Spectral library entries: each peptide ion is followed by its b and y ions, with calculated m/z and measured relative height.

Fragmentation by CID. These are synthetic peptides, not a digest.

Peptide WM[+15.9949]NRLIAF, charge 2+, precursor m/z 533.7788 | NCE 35
	166.086  190 y1
	237.123  460 y2
	302.637  10 b4++
	334.122  90 b2
	350.207  110 y3
	359.179  20 b5++
	415.721  210 b6++
	448.165  80 b3
	451.239  839 b7++
	463.292  30 y4
	604.266  40 b4
	717.350  140 b5
	733.436  150 y6
	830.434  999 b6
	880.471  100 y7
	901.471  230 b7

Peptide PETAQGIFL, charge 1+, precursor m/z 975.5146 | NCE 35
	328.150  130 b3
	399.187  110 b4
	449.276  20 y4
	527.246  410 b5
	577.334  100 y5
	584.267  260 b6
	648.372  70 y6
	697.352  999 b7
	749.419  60 y7
	844.420  899 b8

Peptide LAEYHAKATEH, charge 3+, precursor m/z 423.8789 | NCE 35
	156.077  30 y1
	185.128  140 b2
	314.171  10 b3
	328.672  30 y6++
	386.167  40 y3
	397.201  60 y7++
	407.216  10 b7++
	457.204  30 y4
	478.733  220 y8++
	543.254  999 y9++
	557.780  40 b10++
	578.773  709 y10++
	585.299  20 y5
	656.336  20 y6